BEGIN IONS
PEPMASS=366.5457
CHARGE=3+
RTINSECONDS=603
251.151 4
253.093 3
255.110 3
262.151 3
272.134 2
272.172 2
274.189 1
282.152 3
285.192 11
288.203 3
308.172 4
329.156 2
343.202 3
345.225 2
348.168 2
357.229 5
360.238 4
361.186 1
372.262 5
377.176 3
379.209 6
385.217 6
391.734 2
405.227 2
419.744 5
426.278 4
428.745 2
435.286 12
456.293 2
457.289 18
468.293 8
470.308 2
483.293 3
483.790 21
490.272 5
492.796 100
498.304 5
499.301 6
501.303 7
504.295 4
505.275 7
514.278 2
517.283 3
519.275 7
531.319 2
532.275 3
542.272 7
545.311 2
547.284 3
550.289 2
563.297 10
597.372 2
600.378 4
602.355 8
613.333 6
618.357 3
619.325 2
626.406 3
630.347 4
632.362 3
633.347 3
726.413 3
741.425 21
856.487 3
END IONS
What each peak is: {"308.172": "b3", "360.238": "y3", "379.209": "b4", "457.289": "y4", "514.278": "a5", "542.272": "b5"}
Suggested sequence: AHVAYVPGKR
Match confidence: 0.90
Modifications: none
Monoisotopic mass: 1096.6142 Da
Precursor mass error: +1.0 ppm
Matched intensity: 10%
Backbone bonds with an ion: 5 of 9
Neutral mass: 1096.615 Da
Likely co-fragmented peptide: IDRIVEKPK/3 at m/z 366.56, with y3 372.262, b3 385.217, b4 498.304, y4 501.303, b5 597.372, b6 726.413

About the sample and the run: Source species: Myxococcus xanthus. Sample conditions: material: cells; treatment: biotin 100 µM and cephalexin 35 µg/ml; time: 4 h; medium: 1% CTT liquid medium; extract: streptavidin enrichment of biotinylated proteins, on-bead tryptic digest. The peptides come from proteins digested with trypsin. Instrument = Orbitrap Exploris 480; fragmentation = HCD.